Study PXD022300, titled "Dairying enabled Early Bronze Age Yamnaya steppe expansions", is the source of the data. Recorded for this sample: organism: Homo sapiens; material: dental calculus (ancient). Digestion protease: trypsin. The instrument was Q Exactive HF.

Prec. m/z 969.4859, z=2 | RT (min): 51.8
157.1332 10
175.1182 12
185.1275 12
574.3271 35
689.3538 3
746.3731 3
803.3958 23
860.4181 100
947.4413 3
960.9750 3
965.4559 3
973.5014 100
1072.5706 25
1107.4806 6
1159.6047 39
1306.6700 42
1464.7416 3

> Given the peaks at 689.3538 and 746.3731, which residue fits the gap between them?
Subtraction gives 57.0193, which matches the residue mass of glycine (G) (57.0215).

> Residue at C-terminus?
Arginine, R.

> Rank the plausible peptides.
ALSTGAMFSVIGGGDSAAAVR
Reliability: 99%
Other possibilities: none

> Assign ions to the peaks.
ion	m/z
y1 +R	175.1182
y6	574.3271
y7 +D	689.3538
y8 +G	746.3731
y9 +G	803.3958
y10 +G	860.4181
y11 +I	973.5014
y12 +V	1072.5706
y13 +S	1159.6047
y14 +F	1306.6700
b2 +AL	185.1275
a2	157.1332
prec-NH3 2+	960.9750

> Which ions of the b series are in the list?
b2.

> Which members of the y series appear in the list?
y1, y6, y7, y8, y9, y10, y11, y12, y13 and y14.

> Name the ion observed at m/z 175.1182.
At m/z 175.1182: y1, corresponding to the last residue (R), charge 1+.